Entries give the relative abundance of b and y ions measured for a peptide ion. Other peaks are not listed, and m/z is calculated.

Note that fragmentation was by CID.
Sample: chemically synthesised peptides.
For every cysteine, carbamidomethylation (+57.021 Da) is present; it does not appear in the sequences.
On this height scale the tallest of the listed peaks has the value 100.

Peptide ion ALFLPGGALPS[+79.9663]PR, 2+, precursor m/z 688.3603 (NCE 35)
931.440;100 = y9
332.197;31 = b3
445.281;23 = b4
536.223;22 = y4
840.498;17 = b9
417.697;16 = y8^2
649.307;14 = y5
656.377;14 = b7
466.223;12 = y9^2
522.766;12 = y10^2
596.300;9 = y11^2
834.387;7 = y8
599.355;6 = b6
652.842;6 = y12^2
727.414;6 = b8
272.172;5 = y2
542.334;5 = b5
777.365;4 = y7
1044.524;4 = y10
360.676;3 = y6^2
439.170;3 = y3
720.344;2 = y6
1191.592;2 = y11
389.186;1 = y7^2
937.551;1 = b10
1104.549;1 = b11

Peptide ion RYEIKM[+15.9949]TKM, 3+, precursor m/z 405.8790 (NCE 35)
384.211;100 = y6^2
449.214;19 = b3
533.789;19 = b8^2
526.236;15 = y4
379.201;9 = y3
562.298;5 = b4
150.058;3 = y1
327.669;3 = y5^2
320.172;2 = b2
469.742;2 = b7^2
690.393;2 = b5

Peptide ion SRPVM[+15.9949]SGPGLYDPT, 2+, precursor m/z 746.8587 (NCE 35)
1276.599;100 = b12
638.803;53 = b12^2
1161.572;46 = b11
998.509;31 = b10
1249.577;26 = y12
687.330;14 = b13^2
217.118;13 = y2
332.145;11 = y3
499.758;10 = b10^2
731.350;10 = b7
587.297;9 = b5
762.367;9 = y7
581.290;8 = b11^2
244.140;6 = b2
440.262;6 = b4
674.329;6 = b6
819.388;6 = y8
885.425;6 = b9
906.420;6 = y9
1053.456;6 = y10
495.209;5 = y4
828.403;3 = b8
608.293;2 = y5
703.343;2 = y13^2
443.216;1 = b9^2

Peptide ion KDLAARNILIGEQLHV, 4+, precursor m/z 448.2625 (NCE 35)
498.303;100 = b9^2
554.846;25 = b10^2
682.352;25 = y6
398.222;15 = y7^2
341.680;14 = y6^2
332.538;9 = b9^3
389.240;9 = b11^3
496.288;9 = y4
795.436;7 = y7
583.356;6 = b11^2
368.229;5 = y3
370.233;5 = b10^3
558.321;5 = b15^3
432.254;4 = b12^3
625.330;4 = y5
474.940;3 = b13^3
647.878;3 = b12^2
385.219;2 = b7^2
428.250;2 = b4
255.145;1 = y2
431.254;1 = y11^3
478.612;1 = y13^3
512.635;1 = b14^3

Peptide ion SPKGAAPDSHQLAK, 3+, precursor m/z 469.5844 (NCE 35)
441.246;100 = b5
611.831;92 = y12^2
406.201;43 = b9^2
547.783;36 = y11^2
512.283;18 = b6
596.352;16 = y5
448.235;12 = y8^2
185.092;11 = b2
157.097;6 = b3^2
538.760;6 = b11^2
630.820;6 = b13^2
313.187;5 = b3
459.293;5 = y4
519.272;5 = y10^2
660.357;5 = y13^2
147.113;3 = y1
483.754;3 = y9^2
185.608;2 = b4^2
342.195;2 = y6^2
370.208;2 = b4
595.302;2 = b12^2
948.453;2 = b10

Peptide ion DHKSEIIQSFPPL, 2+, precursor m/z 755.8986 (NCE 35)
1185.590;100 = b10
326.207;92 = y3
823.431;25 = b7
710.347;16 = b6
688.366;15 = y6
951.489;15 = b8
698.385;11 = y12^2
229.155;10 = y2
690.351;9 = b12^2
641.825;8 = b11^2
801.451;8 = y7
1038.521;7 = b9
473.276;5 = y4
597.263;5 = b5
1258.704;4 = y11
1282.643;4 = b11
253.093;3 = b2
381.188;2 = b3
468.220;2 = b4
560.308;2 = y5
593.299;2 = b10^2
1130.609;2 = y10
914.535;1 = y8

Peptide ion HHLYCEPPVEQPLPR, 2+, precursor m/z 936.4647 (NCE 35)
1032.584;100 = y9
1597.804;70 = y13
867.935;59 = y14^2
840.346;58 = b6
1484.720;54 = y12
1321.657;25 = y11
610.367;17 = y5
1161.626;17 = y10
1262.562;16 = b10
1390.621;9 = b11
739.410;8 = y6
275.125;7 = b2
711.303;7 = b5
1600.758;7 = b13
482.309;6 = y4
551.273;5 = b4
1133.520;5 = b9
388.209;3 = b3
517.729;2 = b8^2
272.172;1 = y2
744.340;1 = b12^2
1734.863;1 = y14

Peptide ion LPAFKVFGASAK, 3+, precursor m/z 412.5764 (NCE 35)
561.819;100 = y11^2
513.293;72 = y10^2
211.144;8 = b2
477.774;8 = y9^2
433.241;6 = y5
580.309;6 = y6
340.192;3 = y7^2

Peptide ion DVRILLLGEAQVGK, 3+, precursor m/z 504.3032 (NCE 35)
412.274;100 = b7^2
688.362;86 = y7
710.456;43 = b6
401.227;42 = y8^2
654.388;34 = b12^2
440.784;29 = b8^2
344.685;26 = y7^2
355.732;20 = b6^2
823.540;20 = b7
631.341;17 = y6
303.203;14 = y3
431.261;13 = y4
540.824;13 = b10^2
597.372;12 = b5
682.898;11 = b13^2
204.134;10 = y2
604.854;10 = b11^2
801.446;9 = y8
457.769;7 = y9^2
484.288;5 = b4
299.190;3 = b5^2
316.174;3 = y6^2
648.904;3 = y12^2
371.204;2 = b3
880.561;2 = b8
914.531;2 = y9
186.106;1 = b3^2

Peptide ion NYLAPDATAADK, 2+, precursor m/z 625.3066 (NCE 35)
788.378;100 = y8
859.416;62 = y9
972.500;59 = y10
391.198;53 = b3
462.235;50 = b4
278.114;23 = b2
568.285;2 = y11^2
576.299;2 = y6
404.214;1 = y4
486.753;1 = y10^2

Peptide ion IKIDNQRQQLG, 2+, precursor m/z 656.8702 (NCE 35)
562.812;100 = b9^2
1071.554;32 = y9
619.354;27 = b10^2
843.443;21 = y7
600.328;19 = y10^2
958.470;18 = y8
470.297;10 = b4
601.342;8 = y5
355.270;6 = b3
996.559;6 = b8
242.186;5 = b2
498.783;5 = b8^2
536.281;5 = y9^2
729.400;5 = y6
868.500;5 = b7
584.340;3 = b5
317.182;2 = y3